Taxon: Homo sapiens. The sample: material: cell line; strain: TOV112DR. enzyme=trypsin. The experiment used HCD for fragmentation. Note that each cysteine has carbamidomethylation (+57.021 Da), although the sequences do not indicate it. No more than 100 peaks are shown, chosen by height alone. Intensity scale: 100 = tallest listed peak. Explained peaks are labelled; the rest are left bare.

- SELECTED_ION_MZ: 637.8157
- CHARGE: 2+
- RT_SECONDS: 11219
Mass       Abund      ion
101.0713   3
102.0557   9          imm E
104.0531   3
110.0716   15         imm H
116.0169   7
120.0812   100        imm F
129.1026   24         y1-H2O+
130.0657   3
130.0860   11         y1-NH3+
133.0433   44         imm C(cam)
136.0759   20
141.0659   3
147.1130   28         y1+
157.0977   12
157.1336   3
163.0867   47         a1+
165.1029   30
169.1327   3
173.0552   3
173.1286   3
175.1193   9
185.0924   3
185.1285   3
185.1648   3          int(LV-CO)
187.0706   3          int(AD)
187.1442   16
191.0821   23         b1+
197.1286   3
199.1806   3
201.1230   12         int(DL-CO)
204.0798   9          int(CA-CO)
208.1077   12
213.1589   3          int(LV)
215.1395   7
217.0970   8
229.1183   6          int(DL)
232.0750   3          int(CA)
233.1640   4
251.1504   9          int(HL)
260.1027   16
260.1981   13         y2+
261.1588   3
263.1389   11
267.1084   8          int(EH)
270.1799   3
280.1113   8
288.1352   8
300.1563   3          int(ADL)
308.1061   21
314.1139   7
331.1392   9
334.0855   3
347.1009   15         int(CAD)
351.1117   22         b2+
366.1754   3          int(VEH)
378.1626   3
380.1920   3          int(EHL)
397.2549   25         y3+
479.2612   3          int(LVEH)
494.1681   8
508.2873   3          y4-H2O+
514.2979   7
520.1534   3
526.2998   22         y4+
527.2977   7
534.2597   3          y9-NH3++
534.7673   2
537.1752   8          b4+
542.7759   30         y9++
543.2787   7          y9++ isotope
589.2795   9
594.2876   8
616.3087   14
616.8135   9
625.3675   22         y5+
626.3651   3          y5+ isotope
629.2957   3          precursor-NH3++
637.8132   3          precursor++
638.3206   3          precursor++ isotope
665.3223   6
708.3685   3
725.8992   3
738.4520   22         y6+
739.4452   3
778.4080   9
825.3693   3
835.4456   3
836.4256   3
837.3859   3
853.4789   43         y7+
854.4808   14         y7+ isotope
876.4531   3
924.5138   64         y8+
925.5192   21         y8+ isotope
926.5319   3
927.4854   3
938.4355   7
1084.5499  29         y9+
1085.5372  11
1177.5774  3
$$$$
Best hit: [Carbamyl]-FCADLVEHLK
Estimated confidence: 99%
Calculated mass: 1273.6125 Da | Precursor mass error: +3.4 ppm | Intensity explained: 66% | From protein: Phosphoribosyltransferase domain-containing protein 1 (PRTFDC1, Q9NRG1) | Residues: 81-90 | Order taken from the database: none